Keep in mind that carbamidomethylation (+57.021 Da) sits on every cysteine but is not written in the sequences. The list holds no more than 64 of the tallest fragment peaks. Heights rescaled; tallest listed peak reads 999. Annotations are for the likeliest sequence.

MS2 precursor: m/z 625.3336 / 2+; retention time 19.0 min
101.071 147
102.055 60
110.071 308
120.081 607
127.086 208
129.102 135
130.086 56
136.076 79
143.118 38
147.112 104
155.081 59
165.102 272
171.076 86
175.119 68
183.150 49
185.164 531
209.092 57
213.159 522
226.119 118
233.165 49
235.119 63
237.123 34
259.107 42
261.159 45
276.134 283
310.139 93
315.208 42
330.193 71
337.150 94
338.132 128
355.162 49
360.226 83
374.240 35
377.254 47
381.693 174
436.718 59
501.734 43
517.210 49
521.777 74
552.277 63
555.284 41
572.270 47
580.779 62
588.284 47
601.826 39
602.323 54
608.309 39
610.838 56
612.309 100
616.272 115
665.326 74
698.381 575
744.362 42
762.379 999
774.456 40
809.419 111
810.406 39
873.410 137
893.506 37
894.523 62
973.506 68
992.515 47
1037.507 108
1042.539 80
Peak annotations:
147.112 y1 +K
374.240 y3 +QV
608.309 y5 +SM(ox)
665.326 y6 +G
762.379 y7 +P
381.693 y7++
1037.507 y9 +FQ
213.159 b2 +VL
360.226 b3 +F
129.102 y1-H2O
130.086 y1-NH3
698.381 y7-CH4SO
744.362 y7-H2O
873.410 y8-NH3
436.718 y8-H2O++
973.506 y9-CH4SO
185.164 a2
127.086 internal PG-CO
155.081 internal PG
226.119 internal QP
233.165 internal LF-CO
261.159 internal LF
276.134 internal FQ
616.272 internal PGSM(ox)QV
101.071 immonium Q
120.081 immonium F
Top hit: VLFQPGSM(ox)QVK (high)
Modified residues: oxidation on M8
Explained intensity: 66%
Bond coverage: 7 of 10
Order taken from the database: V1-L2, S7-M8, Q9-V10

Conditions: The protease here was trypsin. MS used: Orbitrap Exploris 480.